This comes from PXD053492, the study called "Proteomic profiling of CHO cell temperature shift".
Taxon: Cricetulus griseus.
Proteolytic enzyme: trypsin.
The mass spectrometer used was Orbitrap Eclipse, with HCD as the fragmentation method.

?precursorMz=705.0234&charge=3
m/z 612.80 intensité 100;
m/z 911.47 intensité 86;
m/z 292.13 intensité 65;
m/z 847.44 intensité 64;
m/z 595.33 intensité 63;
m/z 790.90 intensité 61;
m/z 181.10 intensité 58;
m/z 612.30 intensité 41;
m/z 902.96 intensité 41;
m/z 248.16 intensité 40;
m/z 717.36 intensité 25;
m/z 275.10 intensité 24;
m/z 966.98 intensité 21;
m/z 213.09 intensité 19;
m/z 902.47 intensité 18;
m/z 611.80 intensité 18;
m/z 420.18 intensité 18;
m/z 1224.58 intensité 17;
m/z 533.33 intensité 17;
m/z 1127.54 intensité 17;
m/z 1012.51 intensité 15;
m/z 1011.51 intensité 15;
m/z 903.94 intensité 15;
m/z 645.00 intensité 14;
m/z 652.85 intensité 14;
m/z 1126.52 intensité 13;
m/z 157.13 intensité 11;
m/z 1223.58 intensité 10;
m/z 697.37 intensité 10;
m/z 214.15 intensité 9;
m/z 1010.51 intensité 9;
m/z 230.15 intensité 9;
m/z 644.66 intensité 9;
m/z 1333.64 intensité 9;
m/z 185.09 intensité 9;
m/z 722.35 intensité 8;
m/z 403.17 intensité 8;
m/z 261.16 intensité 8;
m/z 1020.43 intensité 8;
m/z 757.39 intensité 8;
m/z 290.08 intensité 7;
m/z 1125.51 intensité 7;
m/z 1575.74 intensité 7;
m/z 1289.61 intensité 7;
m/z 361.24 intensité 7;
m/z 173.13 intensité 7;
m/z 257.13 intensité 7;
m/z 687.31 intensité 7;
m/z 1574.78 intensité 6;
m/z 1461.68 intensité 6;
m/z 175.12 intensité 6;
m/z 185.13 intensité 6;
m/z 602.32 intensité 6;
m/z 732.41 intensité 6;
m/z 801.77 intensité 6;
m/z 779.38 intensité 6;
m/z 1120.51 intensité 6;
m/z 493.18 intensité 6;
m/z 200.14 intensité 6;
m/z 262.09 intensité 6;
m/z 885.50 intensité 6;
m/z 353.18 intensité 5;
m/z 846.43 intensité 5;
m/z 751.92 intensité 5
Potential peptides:
#1 YQQLFEDIRGQSDTAITK [99%]
Formula: C92H145N25O32 | Mass error: -0.2 ppm | Cleavages seen: 9 of 17 | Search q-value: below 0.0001
Matched peaks: 157.13 (int(AI-CO)), 185.13 (int(AI)), 230.15 (y2-H2O), 248.16 (y2), 257.13 (int(QQ)), 261.16 (int(LF)), 275.10 (b2-NH3), 292.13 (b2), 361.24 (y3), 403.17 (b3-NH3), 420.18 (b3), 533.33 (y5), 595.33 (y11++), 652.85 (y12++), 717.36 (y13++), 790.90 (y14++), 846.43 (y8-NH3), 847.44 (y15++), 902.47 (y9-H2O), 902.96 (y16-NH3++), 911.47 (y16++), 966.98 (y17-NH3++)